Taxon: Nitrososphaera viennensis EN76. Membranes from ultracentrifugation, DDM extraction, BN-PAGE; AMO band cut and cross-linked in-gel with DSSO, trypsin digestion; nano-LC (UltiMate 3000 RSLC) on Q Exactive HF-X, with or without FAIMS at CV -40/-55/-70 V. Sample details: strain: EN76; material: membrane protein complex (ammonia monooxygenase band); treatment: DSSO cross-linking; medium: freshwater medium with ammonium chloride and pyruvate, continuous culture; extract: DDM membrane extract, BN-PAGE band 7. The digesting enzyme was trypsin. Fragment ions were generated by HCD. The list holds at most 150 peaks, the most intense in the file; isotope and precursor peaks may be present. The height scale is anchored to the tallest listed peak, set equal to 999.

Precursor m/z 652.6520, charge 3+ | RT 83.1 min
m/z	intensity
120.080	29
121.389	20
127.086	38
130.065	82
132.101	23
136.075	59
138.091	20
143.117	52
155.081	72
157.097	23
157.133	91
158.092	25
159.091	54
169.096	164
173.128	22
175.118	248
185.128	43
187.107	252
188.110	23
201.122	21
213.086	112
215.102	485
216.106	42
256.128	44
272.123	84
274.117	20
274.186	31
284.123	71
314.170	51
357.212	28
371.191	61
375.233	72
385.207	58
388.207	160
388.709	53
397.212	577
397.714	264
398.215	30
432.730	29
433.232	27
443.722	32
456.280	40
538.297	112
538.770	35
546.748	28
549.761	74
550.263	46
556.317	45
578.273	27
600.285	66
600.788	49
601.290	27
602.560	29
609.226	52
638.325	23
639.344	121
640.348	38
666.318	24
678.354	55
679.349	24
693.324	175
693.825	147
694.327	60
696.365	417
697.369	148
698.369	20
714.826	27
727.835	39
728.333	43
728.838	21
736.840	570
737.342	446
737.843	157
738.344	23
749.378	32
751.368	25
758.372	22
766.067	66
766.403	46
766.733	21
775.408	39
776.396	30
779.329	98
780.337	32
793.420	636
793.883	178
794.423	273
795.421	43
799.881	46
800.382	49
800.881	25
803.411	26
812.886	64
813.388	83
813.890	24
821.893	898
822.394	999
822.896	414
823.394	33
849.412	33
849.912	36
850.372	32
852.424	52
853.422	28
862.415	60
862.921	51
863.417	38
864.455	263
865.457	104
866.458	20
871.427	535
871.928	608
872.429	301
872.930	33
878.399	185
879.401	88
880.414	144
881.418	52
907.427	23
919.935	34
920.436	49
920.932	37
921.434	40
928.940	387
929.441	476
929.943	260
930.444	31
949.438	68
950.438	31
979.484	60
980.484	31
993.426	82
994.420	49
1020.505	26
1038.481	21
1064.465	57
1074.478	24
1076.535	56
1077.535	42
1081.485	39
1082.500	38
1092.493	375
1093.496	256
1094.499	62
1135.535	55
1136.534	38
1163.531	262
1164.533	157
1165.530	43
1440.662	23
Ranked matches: no peptide assigned
Neutral mass: 1954.934 Da